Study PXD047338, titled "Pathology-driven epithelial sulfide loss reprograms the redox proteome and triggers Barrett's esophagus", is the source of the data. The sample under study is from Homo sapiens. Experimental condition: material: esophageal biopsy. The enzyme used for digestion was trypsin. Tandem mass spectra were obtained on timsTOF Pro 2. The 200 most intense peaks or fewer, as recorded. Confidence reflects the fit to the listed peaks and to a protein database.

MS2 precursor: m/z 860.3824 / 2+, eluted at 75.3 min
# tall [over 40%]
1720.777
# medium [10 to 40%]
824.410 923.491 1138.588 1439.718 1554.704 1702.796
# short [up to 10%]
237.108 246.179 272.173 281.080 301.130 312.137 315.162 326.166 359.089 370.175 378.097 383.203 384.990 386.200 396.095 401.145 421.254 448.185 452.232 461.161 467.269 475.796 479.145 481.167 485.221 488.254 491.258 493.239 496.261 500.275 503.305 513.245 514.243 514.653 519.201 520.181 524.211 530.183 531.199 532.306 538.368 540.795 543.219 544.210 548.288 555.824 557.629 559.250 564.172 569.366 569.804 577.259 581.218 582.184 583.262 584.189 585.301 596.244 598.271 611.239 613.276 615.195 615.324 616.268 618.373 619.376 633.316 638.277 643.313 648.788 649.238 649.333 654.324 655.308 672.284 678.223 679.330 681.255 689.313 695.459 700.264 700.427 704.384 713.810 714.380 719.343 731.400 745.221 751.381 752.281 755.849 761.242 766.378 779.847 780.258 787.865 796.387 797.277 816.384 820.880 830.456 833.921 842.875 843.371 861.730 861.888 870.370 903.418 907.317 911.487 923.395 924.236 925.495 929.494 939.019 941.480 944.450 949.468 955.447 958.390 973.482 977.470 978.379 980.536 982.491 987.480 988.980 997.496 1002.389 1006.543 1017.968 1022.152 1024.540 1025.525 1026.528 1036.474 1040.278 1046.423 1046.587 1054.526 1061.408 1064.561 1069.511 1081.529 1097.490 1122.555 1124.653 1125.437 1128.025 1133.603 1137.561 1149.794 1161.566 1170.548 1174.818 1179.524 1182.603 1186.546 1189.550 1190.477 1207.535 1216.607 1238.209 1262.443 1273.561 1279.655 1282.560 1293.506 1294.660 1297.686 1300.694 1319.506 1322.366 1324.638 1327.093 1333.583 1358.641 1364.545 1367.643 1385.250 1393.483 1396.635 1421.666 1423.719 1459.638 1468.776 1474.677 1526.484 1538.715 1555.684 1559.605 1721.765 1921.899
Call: YPIEHGIITNWDDM[Oxidation]
Reliability: 45%
What each peak is: 281.080 (y2), 582.184 (y4), 797.277 (y6), 1459.638 (y12), 923.491 (b8), 1024.540 (b9), 1138.588 (b10), 569.804 (b10++), 1439.718 (b12), 1554.704 (b13), 378.097 (y3-H2O), 564.172 (y4-H2O), 678.223 (y5-H2O), 780.258 (y6-NH3), 1282.560 (y11-CH4SO), 1538.715 (y13-H2O), 679.330 (b6-H2O), 1006.543 (b9-H2O), 654.324 (b11-NH3++), 1421.666 (b12-H2O), 421.254 (int. HGII)